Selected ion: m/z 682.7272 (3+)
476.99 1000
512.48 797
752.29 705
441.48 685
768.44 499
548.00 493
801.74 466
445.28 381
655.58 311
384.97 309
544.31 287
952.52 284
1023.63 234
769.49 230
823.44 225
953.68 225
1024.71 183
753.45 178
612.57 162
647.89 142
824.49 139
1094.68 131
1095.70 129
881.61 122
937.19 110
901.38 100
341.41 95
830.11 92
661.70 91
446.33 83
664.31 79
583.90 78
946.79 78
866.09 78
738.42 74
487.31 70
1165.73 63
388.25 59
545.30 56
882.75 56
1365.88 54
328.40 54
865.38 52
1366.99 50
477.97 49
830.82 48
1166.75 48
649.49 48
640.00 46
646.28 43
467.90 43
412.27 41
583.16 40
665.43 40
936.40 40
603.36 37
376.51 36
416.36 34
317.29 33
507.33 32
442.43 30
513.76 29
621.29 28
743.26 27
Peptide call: (tmt)-SVAPALLAAAEAAHVGAAAR, near certain
Modifications: a TMT 6/10/11-plex tag on the N-terminus; Monoisotopic mass: 2045.1585 Da; Explained intensity: 82%; From protein: U3 small nucleolar RNA-associated protein 13 (PAPYR_5919, A0ABQ8UGI1); Taxon: Paratrimastix pyriformis; Precursor neutral mass: 2045.160 Da; Stretches of unproven order: S1-V2, P4-A5, A19-R20
Interpreted peaks:
476.99,y10++
512.48,y11++
752.29,y8 or b14++
441.48,b7++
768.44,b6
548.00,b10++ or y12++
801.74,b15++
445.28,y5
655.58,b5
384.97,b6++
544.31,y6
952.52,y10 or b8
1023.63,b9 or y11
769.49,b6 isotope
823.44,y9
612.57,b11++
647.89,b12++
824.49,y9 isotope
1094.68,b10
881.61,b7
901.38,b18++
341.41,y7++
830.11,b16++
446.33,y5 isotope
664.31,y7-NH3
487.31,b3
1165.73,y13
545.30,y6 isotope
882.75,b7 isotope
1365.88,b13
1366.99,b13 isotope
1166.75,y13 isotope
640.00,y14++
412.27,y9++
665.43,y7-NH3 isotope
603.36,b11-H2O++
416.36,b2

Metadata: The specimen is from Paratrimastix pyriformis. Recorded for this sample: material: cells; tmt channels: differential centrifugation subcellular fractions (LOPIT). For digestion, trypsin was used. The peptide ions were fragmented by CID; the mass spectrometer was Orbitrap Fusion. MS2 resolution: low (0.5 m/z tolerance).